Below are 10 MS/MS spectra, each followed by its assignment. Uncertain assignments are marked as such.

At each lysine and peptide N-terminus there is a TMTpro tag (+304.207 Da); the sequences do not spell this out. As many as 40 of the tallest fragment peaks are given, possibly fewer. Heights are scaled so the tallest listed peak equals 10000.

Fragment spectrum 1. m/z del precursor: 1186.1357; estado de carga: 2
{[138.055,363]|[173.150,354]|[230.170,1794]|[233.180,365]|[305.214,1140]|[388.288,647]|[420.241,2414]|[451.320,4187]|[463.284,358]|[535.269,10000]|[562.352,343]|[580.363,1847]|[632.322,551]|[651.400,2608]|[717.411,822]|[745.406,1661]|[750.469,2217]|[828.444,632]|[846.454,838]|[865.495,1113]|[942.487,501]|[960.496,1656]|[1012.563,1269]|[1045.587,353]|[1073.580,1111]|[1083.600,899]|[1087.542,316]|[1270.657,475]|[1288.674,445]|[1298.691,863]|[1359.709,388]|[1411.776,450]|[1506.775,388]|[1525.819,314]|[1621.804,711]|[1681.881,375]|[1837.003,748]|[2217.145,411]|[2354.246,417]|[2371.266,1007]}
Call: DDPLTNLNTAFDVAEK
Confidence in the match: confident, 99%
What each peak is: 451.320: y(1) +K, 580.363: y(2) +E, 651.400: y(3) +A, 750.469: y(4) +V, 865.495: y(5) +D, 1012.563: y(6) +F, 1083.600: y(7) +A, 1298.691: y(9) +NT, 1411.776: y(10) +L, 1525.819: y(11) +N, 1837.003: y(14) +PLT, 420.241: b(1) +D, 535.269: b(2) +D, 632.322: b(3) +P, 745.406: b(4) +L, 846.454: b(5) +T, 960.496: b(6) +N, 1073.580: b(7) +L, 1288.674: b(9) +NT, 1359.709: b(10) +A, 1506.775: b(11) +F, 1621.804: b(12) +D, 562.352: y(2)-H2O, 828.444: b(5)-H2O, 942.487: b(6)-H2O, 1270.657: b(9)-H2O, 717.411: a(4), 1045.587: a(7), 2371.266: precursor, 305.214: intact tag

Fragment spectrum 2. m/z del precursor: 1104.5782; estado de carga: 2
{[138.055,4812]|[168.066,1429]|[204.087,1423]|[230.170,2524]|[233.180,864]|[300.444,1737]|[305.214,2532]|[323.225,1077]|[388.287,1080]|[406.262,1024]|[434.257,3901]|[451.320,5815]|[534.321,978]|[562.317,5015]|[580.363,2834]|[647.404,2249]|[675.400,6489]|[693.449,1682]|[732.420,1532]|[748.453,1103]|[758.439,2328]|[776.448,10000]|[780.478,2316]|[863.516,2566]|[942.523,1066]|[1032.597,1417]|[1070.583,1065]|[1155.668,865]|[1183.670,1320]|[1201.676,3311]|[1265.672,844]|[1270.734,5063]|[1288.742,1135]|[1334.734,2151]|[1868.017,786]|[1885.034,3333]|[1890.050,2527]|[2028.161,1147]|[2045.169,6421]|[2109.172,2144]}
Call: EQLTPS(ph)QIM(ox)SLEK
Confidence in the match: leaning, 80%
Also possible: EQLTPSQIM(ox)S(ph)LEK (doubtful, 15%)
Positional isomers that this scan does not fully resolve.
What each peak is under the best match: 451.320: y(1) +K, 580.363: y(2) +E, 693.449: y(3) +L, 780.478: y(4) +S, 434.257: b(1) +E, 562.317: b(2) +Q, 675.400: b(3) +L, 776.448: b(4) +T, 863.516: y(5)-CH4SO, 1334.734: y(9)-H3PO4, 758.439: b(4)-H2O, 942.523: b(6)-H3PO4, 1070.583: b(7)-H3PO4, 1183.670: b(8)-H3PO4, 406.262: a(1), 534.321: a(2), 647.404: a(3), 748.453: a(4), 305.214: intact tag

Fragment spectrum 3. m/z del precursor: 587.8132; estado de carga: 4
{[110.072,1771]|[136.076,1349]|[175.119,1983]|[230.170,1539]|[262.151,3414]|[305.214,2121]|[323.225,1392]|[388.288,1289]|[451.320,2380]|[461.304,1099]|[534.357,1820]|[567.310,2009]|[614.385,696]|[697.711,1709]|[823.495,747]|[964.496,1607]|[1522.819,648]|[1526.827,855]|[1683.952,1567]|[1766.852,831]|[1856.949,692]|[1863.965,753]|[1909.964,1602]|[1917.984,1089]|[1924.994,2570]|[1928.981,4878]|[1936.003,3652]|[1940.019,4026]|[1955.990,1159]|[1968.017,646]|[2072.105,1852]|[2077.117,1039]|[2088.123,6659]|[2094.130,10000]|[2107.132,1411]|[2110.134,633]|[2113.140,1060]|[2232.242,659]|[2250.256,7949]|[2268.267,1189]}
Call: FDES(ph)EKTKESR
Confidence in the match: leaning, 65%
Also possible: FDESEKT(ph)KESR (doubtful, 25%)
Positional isomers that this scan does not fully resolve.
What each peak is under the best match: 175.119: y(1) +R, 262.151: y(2) +S, 823.495: y(4) +KE, 567.310: b(2) +FD, 1683.952: y(9)-H3PO4, 1940.019: b(8)-H2O, 305.214: intact tag

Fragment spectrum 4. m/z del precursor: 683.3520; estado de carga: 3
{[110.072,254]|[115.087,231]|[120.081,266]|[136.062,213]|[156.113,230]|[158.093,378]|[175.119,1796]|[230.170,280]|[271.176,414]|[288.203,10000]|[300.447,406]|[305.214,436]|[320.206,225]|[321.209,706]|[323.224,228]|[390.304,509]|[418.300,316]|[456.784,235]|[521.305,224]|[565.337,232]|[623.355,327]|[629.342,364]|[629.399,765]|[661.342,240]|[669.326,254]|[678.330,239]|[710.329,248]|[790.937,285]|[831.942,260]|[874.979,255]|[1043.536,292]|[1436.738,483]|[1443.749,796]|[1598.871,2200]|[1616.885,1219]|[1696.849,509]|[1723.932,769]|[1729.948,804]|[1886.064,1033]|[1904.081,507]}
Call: IM(ox)VSRS(ph)ETDLLDIR
Confidence in the match: tentative, 40%
Also possible: IM(ox)VSRSET(ph)DLLDIR (doubtful, 30%); IM(ox)VS(ph)RSETDLLDIR (doubtful, 15%)
Positional isomers that this scan does not fully resolve.
What each peak is under the best match: 175.119: y(1) +R, 288.203: y(2) +I, 629.399: y(5) +LLD, 418.300: b(1) +I, 565.337: b(2) +M(ox), 710.329: b(9)^2, 158.093: y(1)-NH3, 271.176: y(2)-NH3, 1043.536: y(9)-H3PO4, 661.342: b(9)-H3PO4^2, 1696.849: b(12)-CH4SO, 831.942: b(12)-H3PO4^2, 390.304: a(1), 305.214: intact tag

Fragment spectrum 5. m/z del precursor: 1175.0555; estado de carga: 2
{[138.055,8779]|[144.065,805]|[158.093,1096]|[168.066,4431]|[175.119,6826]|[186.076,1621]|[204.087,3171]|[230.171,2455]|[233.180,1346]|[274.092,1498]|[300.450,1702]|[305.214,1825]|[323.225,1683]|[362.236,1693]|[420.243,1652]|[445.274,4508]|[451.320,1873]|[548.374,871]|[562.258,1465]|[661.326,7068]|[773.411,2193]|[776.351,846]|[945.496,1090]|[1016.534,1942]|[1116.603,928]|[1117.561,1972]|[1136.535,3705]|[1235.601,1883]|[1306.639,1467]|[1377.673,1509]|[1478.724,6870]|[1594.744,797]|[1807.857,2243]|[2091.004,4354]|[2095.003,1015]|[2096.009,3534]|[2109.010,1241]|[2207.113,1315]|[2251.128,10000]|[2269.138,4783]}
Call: GT(ph)GGVDTAAVGGVFDVSNADR
Confidence in the match: confident, 99%
What each peak is: 175.119: y(1) +R, 562.258: y(5), 661.326: y(6) +V, 776.351: y(7) +D, 1136.535: y(11), 1235.601: y(12) +V, 1306.639: y(13) +A, 1377.673: y(14) +A, 1478.724: y(15) +T, 362.236: b(1) +G, 158.093: y(1)-NH3, 445.274: b(2)-H3PO4, 773.411: b(6)-H3PO4, 945.496: b(8)-H3PO4, 1016.534: b(9)-H3PO4, 305.214: intact tag

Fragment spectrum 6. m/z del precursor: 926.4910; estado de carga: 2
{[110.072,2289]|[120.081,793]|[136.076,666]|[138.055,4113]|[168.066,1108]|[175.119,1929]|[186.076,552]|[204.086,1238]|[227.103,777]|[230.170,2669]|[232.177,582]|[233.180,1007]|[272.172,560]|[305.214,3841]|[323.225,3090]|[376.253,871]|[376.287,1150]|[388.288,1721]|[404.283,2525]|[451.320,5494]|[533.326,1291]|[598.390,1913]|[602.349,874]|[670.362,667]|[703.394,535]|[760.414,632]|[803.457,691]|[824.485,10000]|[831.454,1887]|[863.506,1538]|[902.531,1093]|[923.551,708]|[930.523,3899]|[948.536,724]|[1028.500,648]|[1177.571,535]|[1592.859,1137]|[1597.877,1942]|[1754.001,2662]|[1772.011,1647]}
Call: VES(ph)TGAVPEFK
Confidence in the match: fairly confident, 85%
Also possible: VEST(ph)GAVPEFK (doubtful, 15%)
Positional isomers that this scan does not fully resolve.
What each peak is under the best match: 451.320: y(1) +K, 598.390: y(2) +F, 824.485: y(4) +PE, 923.551: y(5) +V, 404.283: b(1) +V, 533.326: b(2) +E, 1028.500: b(7), 602.349: b(3)-H3PO4, 703.394: b(4)-H3PO4, 760.414: b(5)-H3PO4, 831.454: b(6)-H3PO4, 930.523: b(7)-H3PO4, 376.287: a(1), 227.103: int PE, 120.081: imm F, 305.214: intact tag

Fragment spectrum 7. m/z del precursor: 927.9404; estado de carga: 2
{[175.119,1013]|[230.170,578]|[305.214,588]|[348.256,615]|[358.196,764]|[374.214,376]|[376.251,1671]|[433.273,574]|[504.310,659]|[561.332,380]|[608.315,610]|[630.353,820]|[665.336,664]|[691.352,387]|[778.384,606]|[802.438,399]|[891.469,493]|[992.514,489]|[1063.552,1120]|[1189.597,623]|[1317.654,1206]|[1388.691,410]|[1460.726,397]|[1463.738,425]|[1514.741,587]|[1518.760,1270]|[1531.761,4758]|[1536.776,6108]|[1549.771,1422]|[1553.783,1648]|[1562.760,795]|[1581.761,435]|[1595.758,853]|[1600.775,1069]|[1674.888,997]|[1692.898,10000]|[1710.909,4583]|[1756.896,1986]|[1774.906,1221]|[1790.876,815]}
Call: AGAGS(ph)ATLSM(ox)AYAGAR
Confidence in the match: leaning, 70%
Also possible: AGAGSAT(ph)LSM(ox)AYAGAR (doubtful, 15%); AGAGSATLS(ph)M(ox)AYAGAR (doubtful, 5%)
Positional isomers that this scan does not fully resolve.
What each peak is under the best match: 175.119: y(1) +R, 374.214: y(4) +AGA, 608.315: y(6) +AY, 376.251: b(1) +A, 433.273: b(2) +G, 504.310: b(3) +A, 561.332: b(4) +G, 691.352: y(7)-CH4SO, 778.384: y(8)-CH4SO, 891.469: y(9)-CH4SO, 992.514: y(10)-CH4SO, 1063.552: y(11)-CH4SO, 630.353: b(5)-H3PO4, 802.438: b(7)-H3PO4, 348.256: a(1), 305.214: intact tag

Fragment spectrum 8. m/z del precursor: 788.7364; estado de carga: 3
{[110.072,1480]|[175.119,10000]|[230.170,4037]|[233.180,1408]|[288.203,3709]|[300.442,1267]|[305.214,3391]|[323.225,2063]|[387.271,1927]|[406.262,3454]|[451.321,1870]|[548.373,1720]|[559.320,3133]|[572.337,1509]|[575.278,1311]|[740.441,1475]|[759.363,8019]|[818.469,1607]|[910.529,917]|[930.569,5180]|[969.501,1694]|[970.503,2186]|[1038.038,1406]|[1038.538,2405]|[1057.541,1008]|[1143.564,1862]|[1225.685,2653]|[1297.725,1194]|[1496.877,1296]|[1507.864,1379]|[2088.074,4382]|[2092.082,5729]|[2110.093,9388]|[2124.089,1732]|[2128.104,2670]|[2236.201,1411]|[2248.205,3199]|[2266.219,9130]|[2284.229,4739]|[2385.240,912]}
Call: TS(ph)SKESSPIPSPTSDR
Confidence in the match: tentative, 45%
Also possible: TSS(ph)KESSPIPSPTSDR (doubtful, 35%); TSSKESS(ph)PIPSPTSDR (doubtful, 5%)
Positional isomers that this scan does not fully resolve.
What each peak is under the best match: 175.119: y(1) +R, 575.278: y(5), 759.363: y(7) +PS, 969.501: y(9) +PI, 1143.564: y(11) +SS, 406.262: b(1) +T, 1038.038: b(14)^2, 1297.725: b(7)-H3PO4, 1507.864: b(9)-H3PO4, 305.214: intact tag, 1038.538: b(14)^2+i

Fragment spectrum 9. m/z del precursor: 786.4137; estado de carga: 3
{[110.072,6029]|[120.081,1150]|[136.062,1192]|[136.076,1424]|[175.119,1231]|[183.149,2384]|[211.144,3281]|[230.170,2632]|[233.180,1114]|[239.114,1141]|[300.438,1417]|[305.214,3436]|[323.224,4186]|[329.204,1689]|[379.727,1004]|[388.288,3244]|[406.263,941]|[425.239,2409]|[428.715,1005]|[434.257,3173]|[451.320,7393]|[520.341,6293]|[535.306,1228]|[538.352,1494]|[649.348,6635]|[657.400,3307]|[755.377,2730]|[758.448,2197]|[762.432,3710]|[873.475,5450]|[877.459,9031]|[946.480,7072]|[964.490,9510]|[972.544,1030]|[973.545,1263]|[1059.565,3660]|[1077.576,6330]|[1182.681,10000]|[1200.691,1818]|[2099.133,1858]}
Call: ETNLDSLPLVDTHS(ph)K
Confidence in the match: confident, 99%
What each peak is: 451.320: y(1) +K, 755.377: y(3) +HS(ph), 428.715: y(4)^2 +T, 434.257: b(1) +E, 535.306: b(2) +T, 649.348: b(3) +N, 762.432: b(4) +L, 877.459: b(5) +D, 964.490: b(6) +S, 1077.576: b(7) +L, 520.341: y(2)-H3PO4, 657.400: y(3)-H3PO4, 329.204: y(3)-H3PO4^2, 758.448: y(4)-H3PO4, 379.727: y(4)-H3PO4^2, 873.475: y(5)-H3PO4, 972.544: y(6)-H3PO4, 1182.681: y(8)-H3PO4, 946.480: b(6)-H2O, 1059.565: b(7)-H2O, 406.263: a(1), 183.149: int LP-CO, 211.144: int LP, 239.114: int TH, 425.239: int PLVD, 110.072: imm H, 305.214: intact tag, 973.545: y(6)-H3PO4+i

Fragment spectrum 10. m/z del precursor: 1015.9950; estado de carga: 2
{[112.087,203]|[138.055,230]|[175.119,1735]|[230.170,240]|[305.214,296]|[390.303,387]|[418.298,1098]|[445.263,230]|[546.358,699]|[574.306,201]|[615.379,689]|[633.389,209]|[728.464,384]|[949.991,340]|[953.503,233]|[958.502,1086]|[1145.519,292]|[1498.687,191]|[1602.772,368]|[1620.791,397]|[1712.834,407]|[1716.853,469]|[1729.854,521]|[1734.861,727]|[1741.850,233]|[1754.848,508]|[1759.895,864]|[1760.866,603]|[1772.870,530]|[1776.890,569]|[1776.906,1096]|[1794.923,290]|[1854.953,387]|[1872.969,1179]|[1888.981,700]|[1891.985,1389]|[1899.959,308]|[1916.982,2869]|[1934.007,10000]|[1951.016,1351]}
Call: LQSIGTENT(ph)EENRR
Confidence in the match: tentative, 40%
Also possible: LQSIGT(ph)ENTEENRR (doubtful, 35%); LQS(ph)IGTENTEENRR (doubtful, 20%)
Positional isomers that this scan does not fully resolve.
What each peak is under the best match: 175.119: y(1) +R, 445.263: y(3) +NR, 574.306: y(4) +E, 418.298: b(1) +L, 546.358: b(2) +Q, 633.389: b(3) +S, 615.379: b(3)-H2O, 728.464: b(4)-H2O, 390.303: a(1), 112.087: imm R-NH3, 305.214: intact tag

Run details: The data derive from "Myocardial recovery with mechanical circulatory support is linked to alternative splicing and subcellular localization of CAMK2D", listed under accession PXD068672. Sample source (organism): Homo sapiens. The study looks for molecular signatures of myocardial recovery after left ventricular assist device (LVAD) support in heart failure. Paired pre- and post-LVAD left ventricular samples from responders and non-responders, plus non-failing control hearts, were profiled by TMTpro quantitative proteomics and phosphoproteomics. SP3 digestion with Lys-C/trypsin, serial TiO2 then Fe-NTA phosphopeptide enrichment, TMTpro labelling, high-pH reversed-phase fractionation into 12 fractions, nanoLC C18 on Q Exactive HF-X, MS2 by HCD. Peptides were produced with trypsin as the protease. Source instrument: Q Exactive HF-X. Where isotope peaks gave a fragment's charge, it was converted to its singly charged m/z.